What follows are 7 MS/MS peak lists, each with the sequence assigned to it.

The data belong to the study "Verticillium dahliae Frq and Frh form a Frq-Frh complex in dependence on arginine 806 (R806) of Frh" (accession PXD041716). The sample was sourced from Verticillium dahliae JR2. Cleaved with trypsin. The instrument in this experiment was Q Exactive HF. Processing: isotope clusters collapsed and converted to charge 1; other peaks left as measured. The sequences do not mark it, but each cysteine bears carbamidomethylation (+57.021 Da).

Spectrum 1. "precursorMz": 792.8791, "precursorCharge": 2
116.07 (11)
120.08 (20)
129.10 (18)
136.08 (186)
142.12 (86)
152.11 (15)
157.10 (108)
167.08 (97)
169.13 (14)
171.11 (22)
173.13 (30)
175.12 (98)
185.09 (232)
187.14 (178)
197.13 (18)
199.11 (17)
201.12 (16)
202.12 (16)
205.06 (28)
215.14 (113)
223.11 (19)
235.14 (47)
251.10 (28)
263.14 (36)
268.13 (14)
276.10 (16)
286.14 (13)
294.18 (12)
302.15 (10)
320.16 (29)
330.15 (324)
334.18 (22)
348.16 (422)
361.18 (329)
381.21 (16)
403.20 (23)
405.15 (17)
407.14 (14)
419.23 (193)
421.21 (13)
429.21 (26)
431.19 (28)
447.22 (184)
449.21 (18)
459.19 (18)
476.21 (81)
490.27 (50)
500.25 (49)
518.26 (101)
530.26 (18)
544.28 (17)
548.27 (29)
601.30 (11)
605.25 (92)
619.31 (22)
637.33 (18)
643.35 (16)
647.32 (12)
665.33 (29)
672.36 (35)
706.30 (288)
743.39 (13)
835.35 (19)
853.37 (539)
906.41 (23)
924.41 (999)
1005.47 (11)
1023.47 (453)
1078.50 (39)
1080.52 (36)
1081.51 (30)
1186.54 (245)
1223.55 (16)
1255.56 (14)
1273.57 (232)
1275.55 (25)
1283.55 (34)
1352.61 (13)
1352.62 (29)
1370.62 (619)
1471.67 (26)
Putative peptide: ITPSYVAFTEDGER
Estimated probability: 99%
Mods: none; Molecular formula: C70H105N17O25; Calculated mass: 1583.7468 Da; Error: -2.0 ppm; Neutral mass: 1583.744 Da
Peak assignments: [(120.08, "imm(F)"), (136.08, "imm(Y)"), (157.10, "PS-CO internal"), (167.08, "PS-H2O internal"), (171.11, "VA internal"), (175.12, "y1"), (185.09, "PS internal"), (187.14, "a2"), (197.13, "b2-H2O"), (199.11, "TP internal"), (215.14, "b2"), (223.11, "SY-CO internal"), (235.14, "YV-CO internal"), (251.10, "SY internal"), (263.14, "YV internal"), (268.13, "TPS-H2O internal"), (286.14, "TPS internal"), (294.18, "b3-H2O"), (302.15, "AFT-H2O internal"), (320.16, "AFT internal"), (330.15, "PSY-H2O internal"), (334.18, "YVA internal"), (348.16, "PSY internal"), (361.18, "y3"), (381.21, "b4-H2O"), (419.23, "VAFT internal"), (421.21, "SYVA internal"), (447.22, "PSYV internal"), (476.21, "y4"), (518.26, "PSYVA internal"), (544.28, "b5-H2O"), (605.25, "y5"), (643.35, "b6-H2O"), (665.33, "PSYVAF internal"), (706.30, "y6"), (835.35, "y7-H2O"), (853.37, "y7"), (924.41, "y8"), (1005.47, "y9-H2O"), (1023.47, "y9"), (1186.54, "y10"), (1255.56, "y11-H2O"), (1273.57, "y11"), (1352.61, "y12-H2O"), (1370.62, "y12"), (1471.67, "y13")]

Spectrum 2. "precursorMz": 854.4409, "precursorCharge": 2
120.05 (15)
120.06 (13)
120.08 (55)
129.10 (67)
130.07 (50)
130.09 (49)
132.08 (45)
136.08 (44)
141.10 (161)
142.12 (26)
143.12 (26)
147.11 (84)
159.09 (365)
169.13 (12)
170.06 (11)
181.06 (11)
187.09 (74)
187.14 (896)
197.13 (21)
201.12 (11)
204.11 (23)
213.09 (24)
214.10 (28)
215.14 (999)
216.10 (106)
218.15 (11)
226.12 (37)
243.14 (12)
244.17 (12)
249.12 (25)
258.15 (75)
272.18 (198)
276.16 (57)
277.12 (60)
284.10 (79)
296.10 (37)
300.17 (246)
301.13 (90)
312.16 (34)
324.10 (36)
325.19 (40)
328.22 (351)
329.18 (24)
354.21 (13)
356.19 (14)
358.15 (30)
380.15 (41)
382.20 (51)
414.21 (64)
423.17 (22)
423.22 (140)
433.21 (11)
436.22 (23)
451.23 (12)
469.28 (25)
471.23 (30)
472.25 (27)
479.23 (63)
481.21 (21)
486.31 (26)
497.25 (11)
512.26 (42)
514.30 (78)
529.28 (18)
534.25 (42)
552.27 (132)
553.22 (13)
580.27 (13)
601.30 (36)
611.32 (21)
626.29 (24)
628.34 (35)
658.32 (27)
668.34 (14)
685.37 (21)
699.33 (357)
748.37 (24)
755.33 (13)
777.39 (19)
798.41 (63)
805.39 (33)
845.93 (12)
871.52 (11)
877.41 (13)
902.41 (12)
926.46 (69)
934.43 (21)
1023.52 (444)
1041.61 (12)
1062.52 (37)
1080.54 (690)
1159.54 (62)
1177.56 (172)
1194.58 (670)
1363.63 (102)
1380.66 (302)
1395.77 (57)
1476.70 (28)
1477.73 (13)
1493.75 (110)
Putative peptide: TILWNGPAGVFEFEK
Estimated probability: 99%
Mods: none; Molecular formula: C82H118N18O22; Calculated mass: 1706.8668 Da; Error: +0.3 ppm; Neutral mass: 1706.867 Da
Peak assignments: [(120.08, "imm(F)"), (129.10, "y1-H2O"), (130.09, "y1-NH3"), (147.11, "y1"), (159.09, "imm(W)"), (187.14, "a2"), (197.13, "b2-H2O"), (215.14, "b2"), (226.12, "GPA internal"), (249.12, "FE-CO internal"), (258.15, "y2-H2O"), (272.18, "LW-CO internal"), (276.16, "y2"), (277.12, "FE internal"), (300.17, "LW internal"), (301.13, "WN internal"), (325.19, "PAGV internal"), (328.22, "b3"), (358.15, "WNG internal"), (414.21, "LWN internal"), (423.22, "y3"), (433.21, "GVFE internal"), (471.23, "LWNG internal"), (486.31, "a4"), (512.26, "y9++"), (514.30, "b4"), (552.27, "y4"), (601.30, "PAGVFE internal"), (611.32, "b5-NH3"), (628.34, "b5"), (668.34, "b6-NH3"), (685.37, "b6"), (699.33, "y5"), (798.41, "y6"), (845.93, "prec-NH3++"), (926.46, "y8"), (1023.52, "y9"), (1062.52, "y10-H2O"), (1080.54, "y10"), (1177.56, "y11-NH3"), (1194.58, "y11"), (1363.63, "y12-NH3"), (1380.66, "y12"), (1476.70, "y13-NH3"), (1493.75, "y13")]

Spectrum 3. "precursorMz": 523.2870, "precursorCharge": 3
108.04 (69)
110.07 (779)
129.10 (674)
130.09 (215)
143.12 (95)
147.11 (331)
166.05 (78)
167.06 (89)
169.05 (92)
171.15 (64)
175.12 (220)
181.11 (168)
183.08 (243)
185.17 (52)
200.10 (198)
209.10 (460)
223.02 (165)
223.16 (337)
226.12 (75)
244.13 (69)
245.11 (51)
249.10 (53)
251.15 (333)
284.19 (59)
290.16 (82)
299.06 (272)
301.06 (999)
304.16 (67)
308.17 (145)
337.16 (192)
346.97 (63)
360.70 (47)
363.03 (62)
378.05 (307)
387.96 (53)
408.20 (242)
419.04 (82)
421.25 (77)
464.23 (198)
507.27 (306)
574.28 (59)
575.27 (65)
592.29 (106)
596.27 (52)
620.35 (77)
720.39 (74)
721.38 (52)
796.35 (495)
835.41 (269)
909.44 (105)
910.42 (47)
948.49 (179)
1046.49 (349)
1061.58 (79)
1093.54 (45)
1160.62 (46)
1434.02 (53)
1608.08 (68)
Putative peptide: AQHAVILDKQTSEK
Estimated probability: 99%
Mods: none; Molecular formula: C67H114N20O23; Calculated mass: 1566.8366 Da; Error: +1.7 ppm; Neutral mass: 1566.839 Da
Peak assignments: [(110.07, "imm(H)"), (129.10, "y1-H2O"), (130.09, "y1-NH3"), (147.11, "y1"), (183.08, "b2-NH3"), (200.10, "b2"), (337.16, "b3"), (360.70, "y6++"), (408.20, "b4"), (421.25, "HAVI internal"), (464.23, "y4"), (507.27, "b5"), (574.28, "y5-H2O"), (575.27, "y5-NH3"), (592.29, "y5"), (620.35, "b6"), (720.39, "y6"), (835.41, "y7"), (948.49, "y8"), (1061.58, "y9")]

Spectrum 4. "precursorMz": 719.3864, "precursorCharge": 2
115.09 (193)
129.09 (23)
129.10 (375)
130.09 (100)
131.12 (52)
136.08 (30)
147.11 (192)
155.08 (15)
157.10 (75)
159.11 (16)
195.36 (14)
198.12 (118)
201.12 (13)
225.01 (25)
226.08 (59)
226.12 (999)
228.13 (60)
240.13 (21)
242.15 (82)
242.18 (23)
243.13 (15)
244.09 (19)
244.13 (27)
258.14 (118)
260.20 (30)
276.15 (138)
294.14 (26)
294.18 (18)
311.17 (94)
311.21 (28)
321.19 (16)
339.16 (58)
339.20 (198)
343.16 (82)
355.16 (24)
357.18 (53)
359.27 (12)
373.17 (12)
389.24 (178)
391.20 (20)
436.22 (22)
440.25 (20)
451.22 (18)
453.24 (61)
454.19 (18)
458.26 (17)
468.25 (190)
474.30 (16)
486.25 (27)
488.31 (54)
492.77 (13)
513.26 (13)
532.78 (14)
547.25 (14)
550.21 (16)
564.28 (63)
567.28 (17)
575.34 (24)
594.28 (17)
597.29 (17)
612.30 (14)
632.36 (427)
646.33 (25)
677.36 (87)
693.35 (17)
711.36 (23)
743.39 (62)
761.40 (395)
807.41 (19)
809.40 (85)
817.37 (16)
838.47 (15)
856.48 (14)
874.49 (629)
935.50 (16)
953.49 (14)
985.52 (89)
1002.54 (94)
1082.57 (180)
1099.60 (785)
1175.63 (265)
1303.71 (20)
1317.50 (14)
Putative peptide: [Gln->pyro-Glu]-QNLPQLEGSVLEK
Estimated probability: 99%
Mods: cyclisation to pyroglutamate on the N-terminus; Molecular formula: C63H104N16O22; Calculated mass: 1436.7511 Da; Error: +5.0 ppm; Protein match: Transketolase (BJF96_g2608, A0A2J8FS45); Organism: Verticillium dahliae; Neutral mass: 1436.758 Da
Peak assignments: [(129.10, "y1-H2O"), (130.09, "y1-NH3"), (147.11, "y1"), (198.12, "PQ-CO internal"), (226.08, "b2"), (226.12, "PQ internal"), (228.13, "NL internal"), (242.15, "QL internal"), (243.13, "LE internal"), (244.13, "GSV internal"), (258.14, "y2-H2O"), (276.15, "y2"), (311.17, "a3"), (339.16, "b3"), (339.20, "LPQ internal"), (373.17, "EGSV internal"), (389.24, "y3"), (436.22, "b4"), (453.24, "NLPQ internal"), (468.25, "PQLE internal"), (488.31, "y4"), (492.77, "y9-H2O++"), (547.25, "b5-NH3"), (564.28, "b5"), (575.34, "y5"), (612.30, "PQLEGS internal"), (632.36, "y6"), (677.36, "b6"), (743.39, "y7-H2O"), (761.40, "y7"), (856.48, "y8-H2O"), (874.49, "y8"), (985.52, "y9-NH3"), (1002.54, "y9"), (1082.57, "y10-NH3"), (1099.60, "y10")]

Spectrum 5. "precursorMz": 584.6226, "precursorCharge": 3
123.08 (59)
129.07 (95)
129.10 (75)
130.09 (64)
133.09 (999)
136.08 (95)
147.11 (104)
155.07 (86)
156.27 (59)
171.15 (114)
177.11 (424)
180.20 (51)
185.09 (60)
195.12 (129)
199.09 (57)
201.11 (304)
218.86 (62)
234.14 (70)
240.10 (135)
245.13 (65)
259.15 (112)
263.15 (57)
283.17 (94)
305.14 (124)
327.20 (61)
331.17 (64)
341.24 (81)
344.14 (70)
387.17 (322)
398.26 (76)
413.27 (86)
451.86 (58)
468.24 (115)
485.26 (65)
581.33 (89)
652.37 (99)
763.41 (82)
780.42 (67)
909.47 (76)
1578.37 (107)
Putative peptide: [Gln->pyro-Glu]-QQFLDDLEQALYASK
Estimated probability: 99%
Mods: cyclisation to pyroglutamate on the N-terminus; Molecular formula: C79H118N18O27; Calculated mass: 1750.8414 Da; Error: +2.6 ppm; Neutral mass: 1750.846 Da
Peak assignments: [(129.10, "y1-H2O"), (130.09, "y1-NH3"), (136.08, "imm(Y)"), (147.11, "y1"), (234.14, "y2"), (240.10, "b2"), (344.14, "LDD internal"), (387.17, "b3"), (468.24, "y4"), (581.33, "y5"), (652.37, "y6"), (763.41, "y7-NH3"), (780.42, "y7"), (909.47, "y8")]

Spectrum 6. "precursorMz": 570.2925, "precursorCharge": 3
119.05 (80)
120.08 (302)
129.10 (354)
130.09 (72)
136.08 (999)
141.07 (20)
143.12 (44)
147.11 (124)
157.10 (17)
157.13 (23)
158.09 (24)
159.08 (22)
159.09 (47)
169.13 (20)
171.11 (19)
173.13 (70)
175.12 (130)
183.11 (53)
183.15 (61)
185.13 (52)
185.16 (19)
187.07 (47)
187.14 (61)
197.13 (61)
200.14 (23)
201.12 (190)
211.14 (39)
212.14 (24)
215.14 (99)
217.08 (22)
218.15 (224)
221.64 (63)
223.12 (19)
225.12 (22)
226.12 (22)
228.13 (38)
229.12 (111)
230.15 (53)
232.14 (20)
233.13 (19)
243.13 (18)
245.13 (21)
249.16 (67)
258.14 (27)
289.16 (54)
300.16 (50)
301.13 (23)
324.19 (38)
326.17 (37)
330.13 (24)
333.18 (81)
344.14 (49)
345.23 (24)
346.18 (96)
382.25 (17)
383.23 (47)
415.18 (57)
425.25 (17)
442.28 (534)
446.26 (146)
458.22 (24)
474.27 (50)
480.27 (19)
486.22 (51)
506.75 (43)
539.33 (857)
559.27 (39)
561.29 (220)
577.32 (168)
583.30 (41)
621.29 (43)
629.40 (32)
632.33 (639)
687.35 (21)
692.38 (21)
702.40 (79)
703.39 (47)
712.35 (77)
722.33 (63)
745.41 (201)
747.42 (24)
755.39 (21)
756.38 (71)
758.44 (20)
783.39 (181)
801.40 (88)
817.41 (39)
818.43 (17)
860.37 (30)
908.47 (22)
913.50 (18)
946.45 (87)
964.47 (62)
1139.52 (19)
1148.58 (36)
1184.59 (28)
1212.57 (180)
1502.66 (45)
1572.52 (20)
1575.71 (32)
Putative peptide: ELTKEEAYIADLDAK
Estimated probability: 99%
Mods: none; Molecular formula: C75H121N17O28; Calculated mass: 1707.8567 Da; Error: -0.6 ppm; Neutral mass: 1707.856 Da
Peak assignments: [(129.10, "y1-H2O"), (130.09, "y1-NH3"), (136.08, "imm(Y)"), (147.11, "y1"), (157.13, "IA-CO internal"), (159.08, "AD-CO internal"), (185.13, "IA internal"), (187.07, "AD internal"), (200.14, "y2-H2O"), (201.12, "y2-NH3"), (212.14, "TK-H2O internal"), (215.14, "a2"), (218.15, "y2"), (225.12, "b2-H2O"), (229.12, "DL internal"), (230.15, "TK internal"), (243.13, "b2"), (258.14, "KE internal"), (300.16, "IAD internal"), (326.17, "b3-H2O"), (330.13, "EEA internal"), (333.18, "y3"), (344.14, "DLD internal"), (415.18, "ADLD internal"), (446.26, "y4"), (458.22, "KEEA internal"), (561.29, "y5"), (632.33, "y6"), (712.35, "b6-H2O"), (745.41, "y7"), (783.39, "b7-H2O"), (801.40, "b7"), (908.47, "y8"), (946.45, "b8-H2O"), (964.47, "b8"), (1148.58, "b10")]

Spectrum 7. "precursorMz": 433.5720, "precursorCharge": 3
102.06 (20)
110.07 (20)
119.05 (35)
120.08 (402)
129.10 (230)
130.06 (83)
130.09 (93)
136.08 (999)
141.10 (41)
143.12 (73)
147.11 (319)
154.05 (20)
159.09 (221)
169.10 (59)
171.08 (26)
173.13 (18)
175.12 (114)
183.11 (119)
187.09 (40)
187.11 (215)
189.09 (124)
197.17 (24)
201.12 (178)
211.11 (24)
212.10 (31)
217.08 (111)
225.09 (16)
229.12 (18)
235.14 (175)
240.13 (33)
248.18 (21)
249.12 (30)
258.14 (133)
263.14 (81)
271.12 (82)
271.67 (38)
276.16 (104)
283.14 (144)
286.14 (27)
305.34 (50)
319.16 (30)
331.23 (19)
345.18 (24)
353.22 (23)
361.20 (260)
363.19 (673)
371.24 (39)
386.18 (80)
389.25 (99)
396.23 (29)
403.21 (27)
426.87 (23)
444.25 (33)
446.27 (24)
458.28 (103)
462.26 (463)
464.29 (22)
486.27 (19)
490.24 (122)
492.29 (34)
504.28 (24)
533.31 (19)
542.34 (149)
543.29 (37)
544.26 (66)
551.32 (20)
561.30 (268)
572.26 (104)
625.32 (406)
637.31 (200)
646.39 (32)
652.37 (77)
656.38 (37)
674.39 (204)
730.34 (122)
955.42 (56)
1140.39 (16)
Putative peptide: KFLDGLYVSEK
Estimated probability: 99%
Mods: none; Molecular formula: C61H95N13O18; Calculated mass: 1297.6918 Da; Error: +1.8 ppm; Protein match: Large ribosomal subunit protein uL6 alpha-beta domain-containing protein (BJF96_g2285, A0A2J8ETP8); Organism: Verticillium dahliae; Neutral mass: 1297.694 Da
Peak assignments: [(102.06, "imm(E)"), (120.08, "imm(F)"), (129.10, "y1-H2O"), (130.09, "y1-NH3"), (136.08, "imm(Y)"), (147.11, "y1"), (169.10, "VS-H2O internal"), (187.11, "VS internal"), (189.09, "SE-CO internal"), (201.12, "LD-CO internal"), (217.08, "SE internal"), (229.12, "LD internal"), (235.14, "YV-CO internal"), (248.18, "a2"), (258.14, "y2-H2O"), (263.14, "YV internal"), (276.16, "y2"), (286.14, "LDG internal"), (345.18, "y3-H2O"), (363.19, "y3"), (371.24, "b3-H2O"), (389.25, "b3"), (444.25, "y4-H2O"), (462.26, "y4"), (486.27, "b4-H2O"), (504.28, "b4"), (533.31, "a5"), (543.29, "b5-H2O"), (561.30, "b5"), (625.32, "y5"), (646.39, "a6"), (656.38, "b6-H2O"), (674.39, "b6")]